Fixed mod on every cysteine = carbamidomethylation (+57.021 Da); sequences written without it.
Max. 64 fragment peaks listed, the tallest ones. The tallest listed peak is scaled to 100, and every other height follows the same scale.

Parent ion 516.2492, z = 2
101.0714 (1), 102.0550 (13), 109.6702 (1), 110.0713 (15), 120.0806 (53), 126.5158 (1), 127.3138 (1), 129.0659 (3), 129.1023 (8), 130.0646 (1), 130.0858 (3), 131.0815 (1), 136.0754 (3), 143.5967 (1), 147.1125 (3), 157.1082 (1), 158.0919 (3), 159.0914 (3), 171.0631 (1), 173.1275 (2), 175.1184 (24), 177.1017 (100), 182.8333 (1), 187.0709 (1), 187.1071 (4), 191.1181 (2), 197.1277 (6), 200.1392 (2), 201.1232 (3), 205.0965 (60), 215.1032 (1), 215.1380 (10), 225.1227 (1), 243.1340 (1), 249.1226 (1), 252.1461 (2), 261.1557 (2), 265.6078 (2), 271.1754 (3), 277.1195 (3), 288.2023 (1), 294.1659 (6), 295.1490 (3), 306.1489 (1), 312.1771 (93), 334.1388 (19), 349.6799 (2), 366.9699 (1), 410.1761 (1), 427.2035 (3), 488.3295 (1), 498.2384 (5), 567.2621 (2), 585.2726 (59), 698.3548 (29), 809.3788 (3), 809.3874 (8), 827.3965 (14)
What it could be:
1) GFEISADHR (99%)
Modified residues: none
Calculated mass: 1030.4832 Da
Bond coverage: 7 of 8
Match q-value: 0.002
Observed mass: 1030.484 Da
Order not fixed by the main ion series: G1-F2
Fragment matches:
| m/z | ion |
|---|---|
| 102.0550 | E immonium |
| 110.0713 | H immonium |
| 120.0806 | F immonium |
| 157.1082 | y1-H2O |
| 158.0919 | y1-NH3 |
| 173.1275 | IS-CO internal |
| 175.1184 | y1 |
| 177.1017 | a2 |
| 187.0709 | AD internal |
| 201.1232 | IS internal |
| 205.0965 | b2 |
| 215.1380 | EI-CO internal |
| 225.1227 | EI-H2O internal |
| 243.1340 | EI internal |
| 249.1226 | FE-CO internal |
| 277.1195 | FE internal |
| 294.1659 | y2-H2O |
| 295.1490 | y2-NH3 |
| 312.1771 | y2 |
| 334.1388 | b3 |
| 349.6799 | y6^2+ |
| 410.1761 | y3-NH3 |
| 427.2035 | y3 |
| 498.2384 | y4 |
| 567.2621 | y5-H2O |
| 585.2726 | y5 |
| 698.3548 | y6 |
| 809.3874 | y7-H2O |
| 827.3965 | y7 |

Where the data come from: Digestion of the proteins employed trypsin. The mass spectrometer used for acquisition was Q Exactive. Peaks come from MaxQuant's processed lists, in which most multiply charged fragments are given as 1+.